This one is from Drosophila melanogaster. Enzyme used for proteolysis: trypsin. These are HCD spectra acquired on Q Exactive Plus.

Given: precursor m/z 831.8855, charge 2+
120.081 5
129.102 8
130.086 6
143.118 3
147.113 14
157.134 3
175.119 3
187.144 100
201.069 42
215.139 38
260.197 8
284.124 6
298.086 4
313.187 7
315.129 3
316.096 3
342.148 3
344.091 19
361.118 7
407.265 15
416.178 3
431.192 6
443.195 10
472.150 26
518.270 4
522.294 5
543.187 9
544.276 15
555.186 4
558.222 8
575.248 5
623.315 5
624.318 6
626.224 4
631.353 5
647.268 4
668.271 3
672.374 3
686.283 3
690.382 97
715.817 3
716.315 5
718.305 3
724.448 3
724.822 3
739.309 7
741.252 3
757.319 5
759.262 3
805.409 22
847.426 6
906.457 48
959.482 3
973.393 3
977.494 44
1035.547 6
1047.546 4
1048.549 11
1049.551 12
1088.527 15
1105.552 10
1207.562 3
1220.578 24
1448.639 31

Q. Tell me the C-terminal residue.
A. Residue: lysine (K).

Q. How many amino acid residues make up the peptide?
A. Length: 14 residues.

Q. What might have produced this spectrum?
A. TLC[+125.0477]DQATDPADFIK
P(correct): 99%
Runners-up: nothing close

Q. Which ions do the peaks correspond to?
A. 120.081 -> Imm-F | 129.102 -> y1-H2O | 130.086 -> y1-NH3 | 147.113 -> y1 | 187.144 -> a2 | 215.139 -> b2 | 260.197 -> y2 | 284.124 -> internal DPA | 315.129 -> internal DQA | 316.096 -> internal C[+125.0477]D-CO | 342.148 -> internal LC[+125.0477] | 344.091 -> internal C[+125.0477]D | 407.265 -> y3 | 416.178 -> internal DQAT | 431.192 -> internal PADF | 443.195 -> b3 | 472.150 -> internal C[+125.0477]DQ | 522.294 -> y4 | 543.187 -> internal C[+125.0477]DQA | 544.276 -> y10-H2O^2 | 558.222 -> b4 | 668.271 -> b5-H2O | 672.374 -> y6-H2O | 686.283 -> b5 | 690.382 -> y6 | 715.817 -> y12-H2O^2 | 716.315 -> y12-NH3^2 | 724.822 -> y12^2 | 739.309 -> b6-H2O | 757.319 -> b6 | 805.409 -> y7 | 906.457 -> y8 | 959.482 -> y9-H2O | 973.393 -> b8 | 977.494 -> y9 | 1088.527 -> y10-NH3 | 1105.552 -> y10 | 1220.578 -> y11 | 1448.639 -> y12

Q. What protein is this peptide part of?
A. Vinculin (Vinc, O46037), residues 597 to 610.